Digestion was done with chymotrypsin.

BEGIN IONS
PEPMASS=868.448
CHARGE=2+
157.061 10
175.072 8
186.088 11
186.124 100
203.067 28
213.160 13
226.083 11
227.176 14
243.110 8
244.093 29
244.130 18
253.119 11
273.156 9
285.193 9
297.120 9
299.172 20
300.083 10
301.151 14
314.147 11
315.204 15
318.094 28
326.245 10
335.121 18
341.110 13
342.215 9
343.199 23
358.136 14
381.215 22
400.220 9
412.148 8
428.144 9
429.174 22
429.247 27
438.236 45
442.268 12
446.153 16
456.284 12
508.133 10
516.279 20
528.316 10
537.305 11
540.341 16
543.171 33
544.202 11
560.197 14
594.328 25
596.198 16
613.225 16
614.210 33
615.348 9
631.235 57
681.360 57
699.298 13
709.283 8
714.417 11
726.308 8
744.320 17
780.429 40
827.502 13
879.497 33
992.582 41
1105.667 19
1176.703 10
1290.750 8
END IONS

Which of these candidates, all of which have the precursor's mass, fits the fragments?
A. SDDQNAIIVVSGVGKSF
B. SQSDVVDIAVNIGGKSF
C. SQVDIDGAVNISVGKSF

Option: A; peptide: SDDQNAIIVVSGVGKSF.

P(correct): 99%
What each peak is: a2 at 175.072, internal NA at 186.088, internal GK at 186.124, b2 at 203.067, internal IV at 213.160, internal II at 227.176, internal QN at 243.110, internal DQ at 244.093, internal VSG at 244.130, y2 at 253.119, internal GKS at 273.156, internal VGK at 285.193, internal NAI at 299.172, b3-H2O at 300.083, internal SGVG at 301.151, internal QNA at 314.147, b3 at 318.094, internal IIV at 326.245, internal GVGK at 342.215, internal VVSG at 343.199, internal DQN at 358.136, y3 at 381.215, b4-H2O at 428.144, internal DQNA at 429.174, y4 at 438.236, b4 at 446.153, y5 at 537.305, b5-NH3 at 543.171, b5 at 560.197, y6 at 594.328, b6-H2O at 613.225, b6-NH3 at 614.210, b6 at 631.235, y7 at 681.360, b7-H2O at 726.308, b7 at 744.320, y8 at 780.429, y9 at 879.497, y10 at 992.582, y11 at 1105.667, y12 at 1176.703, y13 at 1290.750